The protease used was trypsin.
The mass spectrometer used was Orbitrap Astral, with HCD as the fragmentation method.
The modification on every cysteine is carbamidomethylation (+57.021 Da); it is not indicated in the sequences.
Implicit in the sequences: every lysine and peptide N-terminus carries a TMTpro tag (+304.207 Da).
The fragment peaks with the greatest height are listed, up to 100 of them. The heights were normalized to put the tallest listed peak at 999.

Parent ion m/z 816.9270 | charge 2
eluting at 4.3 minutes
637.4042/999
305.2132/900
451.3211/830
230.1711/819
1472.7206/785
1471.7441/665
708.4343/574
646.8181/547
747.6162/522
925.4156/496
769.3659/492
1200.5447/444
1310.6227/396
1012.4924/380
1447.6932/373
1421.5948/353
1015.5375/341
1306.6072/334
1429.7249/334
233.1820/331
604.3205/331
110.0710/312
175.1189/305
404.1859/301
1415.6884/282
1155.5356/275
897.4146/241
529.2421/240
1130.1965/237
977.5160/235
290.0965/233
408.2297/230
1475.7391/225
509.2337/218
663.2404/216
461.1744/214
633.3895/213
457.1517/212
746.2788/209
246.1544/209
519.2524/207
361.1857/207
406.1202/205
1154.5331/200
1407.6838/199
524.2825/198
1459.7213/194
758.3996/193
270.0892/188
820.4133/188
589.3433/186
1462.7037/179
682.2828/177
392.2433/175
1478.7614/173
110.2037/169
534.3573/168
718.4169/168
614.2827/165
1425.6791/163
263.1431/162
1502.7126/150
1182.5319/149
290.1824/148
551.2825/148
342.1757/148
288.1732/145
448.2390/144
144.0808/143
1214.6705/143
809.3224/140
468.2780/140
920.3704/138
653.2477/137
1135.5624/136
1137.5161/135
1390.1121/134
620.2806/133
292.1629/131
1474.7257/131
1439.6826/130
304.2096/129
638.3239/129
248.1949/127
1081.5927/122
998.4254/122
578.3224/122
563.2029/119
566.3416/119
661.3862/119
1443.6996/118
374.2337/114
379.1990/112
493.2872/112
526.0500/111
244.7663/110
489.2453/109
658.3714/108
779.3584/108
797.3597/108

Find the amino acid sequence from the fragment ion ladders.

In neutral form, the 2+ precursor at m/z 816.9270 has a mass of 1631.839 Da.

Stepping through the y ions from the C-terminus, beginning from water plus a proton (19.018):
y1 451.3211: +432.3033 = K(+304.21)
y2 637.4042: +186.0831 = W
y3 708.4343: +71.0301 = A
y? 1081.5927: +373.1584 = an open gap
Step from the final y ion to the whole peptide (MH+): 551.25 = possibly C(+57.02) + S, after taking off the terminal +304.21 (order not shown)

The b series goes from the N-terminus, and its starting value is a proton (1.007):
b1 392.2433: +391.2360 = S with the terminal +304.21
b? 797.3597: +405.1164 = an open gap
b? 925.4156: +128.0559 = Q
b? 1182.5319: +257.1163 = possibly A + W, or E + Q (order not shown)
Delta mass, final b ion to full peptide (MH+ minus water): 432.30 = K(+304.21)

Between the cleavages of b 392.2433 and y 1081.5927, by the precursor mass: 160.02 = C(+57.02)
Between the cleavages of b 797.3597 and y 1081.5927, by the precursor mass: 245.10 = possibly M + N (order not shown)

Reading, N- to C-terminus: SC[245.10]QAWK (unresolved stretches are given as masses).

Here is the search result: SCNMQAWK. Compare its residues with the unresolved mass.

NM accounts for the 245.10 gap (calc. 245.083).
Peptide mass: 1631.841 Da (calculated).

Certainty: 98%
Annotated peaks: 451.3211: y1, 637.4042: y2, 708.4343: y3, 1081.5927: y6, 392.2433: b1, 797.3597: b4, 925.4156: b5, 1182.5319: b7, 779.3584: b4-H2O, 524.2825: a2, 638.3239: a3, 769.3659: a4, 1154.5331: a7, 305.2132: whole tag, 1155.5356: a7 13C